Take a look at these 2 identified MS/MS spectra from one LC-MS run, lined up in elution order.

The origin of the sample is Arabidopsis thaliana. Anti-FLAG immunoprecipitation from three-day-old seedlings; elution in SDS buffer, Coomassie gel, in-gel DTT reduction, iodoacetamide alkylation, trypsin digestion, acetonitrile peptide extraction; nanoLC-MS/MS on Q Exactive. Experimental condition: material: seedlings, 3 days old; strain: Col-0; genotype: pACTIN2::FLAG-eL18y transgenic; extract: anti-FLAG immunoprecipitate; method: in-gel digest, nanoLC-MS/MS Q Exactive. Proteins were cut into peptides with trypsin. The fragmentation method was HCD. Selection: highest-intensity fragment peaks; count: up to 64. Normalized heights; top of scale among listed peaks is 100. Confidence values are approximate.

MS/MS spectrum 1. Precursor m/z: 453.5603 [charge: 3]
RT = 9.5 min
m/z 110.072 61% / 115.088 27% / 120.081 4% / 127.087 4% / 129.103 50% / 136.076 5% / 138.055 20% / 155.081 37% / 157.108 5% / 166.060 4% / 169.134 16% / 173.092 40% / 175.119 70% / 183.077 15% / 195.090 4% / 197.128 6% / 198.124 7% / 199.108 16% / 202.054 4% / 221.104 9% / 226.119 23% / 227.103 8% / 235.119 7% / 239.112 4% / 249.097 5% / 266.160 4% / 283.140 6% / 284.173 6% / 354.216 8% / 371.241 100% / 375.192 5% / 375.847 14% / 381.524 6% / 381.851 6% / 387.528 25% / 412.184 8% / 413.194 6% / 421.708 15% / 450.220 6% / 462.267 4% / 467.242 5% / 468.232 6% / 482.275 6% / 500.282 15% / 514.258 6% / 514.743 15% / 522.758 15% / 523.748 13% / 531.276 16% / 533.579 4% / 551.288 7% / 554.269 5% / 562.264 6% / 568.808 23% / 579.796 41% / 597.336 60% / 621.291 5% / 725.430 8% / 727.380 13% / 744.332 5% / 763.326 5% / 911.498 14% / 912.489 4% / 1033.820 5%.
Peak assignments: 175.119 [y1 +R]; 371.241 [y3 +PV]; 500.282 [y4 +E]; 597.336 [y5 +P]; 725.430 [y6 +K]; 467.242 [y8(2+) +GE(+21.98)]; 531.276 [y9(2+) +Q]; 579.796 [y10(2+) +P]; 157.108 [y1-H2O]; 354.216 [y3-NH3]; 482.275 [y4-H2O]; 522.758 [y9-NH3(2+)]; 183.077 [b2-H2O]; 744.332 [b7-H2O]; 173.092 [a2]; 169.134 [int(PV-CO)]; 197.128 [int(PV)]; 198.124 [int(PQ-CO)]; 199.108 [int(PE-CO)]; 226.119 [int(PQ)]; 227.103 [int(PE)]; 283.140 [int(PQG)]; 562.264 [int(PQGE(+21.98)K)]
ID: EAPQGEKPEPVR with a sodium ion in place of a proton (+21.982 Da); the site is not settled
Conf.: 90%
Lower-ranked matches: n/a

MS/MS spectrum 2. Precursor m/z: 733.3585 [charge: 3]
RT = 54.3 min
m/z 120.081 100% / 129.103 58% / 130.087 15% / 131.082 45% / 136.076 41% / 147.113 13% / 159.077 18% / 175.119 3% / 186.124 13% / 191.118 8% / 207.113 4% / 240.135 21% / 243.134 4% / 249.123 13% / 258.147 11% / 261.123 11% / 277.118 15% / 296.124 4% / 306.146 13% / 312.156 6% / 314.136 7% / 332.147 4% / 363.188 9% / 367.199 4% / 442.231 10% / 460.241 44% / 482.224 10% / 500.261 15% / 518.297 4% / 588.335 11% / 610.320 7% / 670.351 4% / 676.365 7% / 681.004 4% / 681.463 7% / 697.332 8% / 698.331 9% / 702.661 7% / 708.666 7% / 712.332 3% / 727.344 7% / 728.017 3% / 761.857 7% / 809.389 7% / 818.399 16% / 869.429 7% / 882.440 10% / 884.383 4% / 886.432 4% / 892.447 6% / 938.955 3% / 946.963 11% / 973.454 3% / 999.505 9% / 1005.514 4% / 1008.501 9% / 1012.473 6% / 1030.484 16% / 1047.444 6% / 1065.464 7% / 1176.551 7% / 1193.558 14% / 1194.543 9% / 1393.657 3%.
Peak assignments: 147.113 [y1 +K]; 363.188 [y3 +SE]; 460.241 [y4 +P]; 588.335 [y5 +K]; 886.432 [y7 +FE(+21.98)]; 973.454 [y8 +S]; 1030.484 [y9 +G]; 1193.558 [y10 +Y]; 1393.657 [y12 +SI]; 697.332 [y12(2+)]; 761.857 [y13(2+) +E]; 818.399 [y14(2+) +L]; 882.440 [y15(2+) +K]; 946.963 [y16(2+) +E]; 159.077 [b2 +SA]; 306.146 [b3 +F]; 676.365 [b6 +EKL]; 892.447 [b8 +ES]; 1005.514 [b9 +I]; 129.103 [y1-H2O]; 130.087 [y1-NH3]; 258.147 [y2-H2O]; 442.231 [y4-H2O]; 1012.473 [y9-H2O]; 809.389 [y14-H2O(2+)]; 131.082 [a2]; 727.344 [precursor-H2O(3+)]; 243.134 [int(LE)]; 249.123 [int(FE-CO)]; 277.118 [int(FE)]; 296.124 [int(PSE-H2O)]; 314.136 [int(PSE)]; 518.297 [int(FEKL)]; 120.081 [imm F]; 136.076 [imm Y]
ID: SAFEKLESIYGSFEKPSEK with a sodium ion in place of a proton (+21.982 Da); the site is not settled
Conf.: 90%
Lower-ranked matches: n/a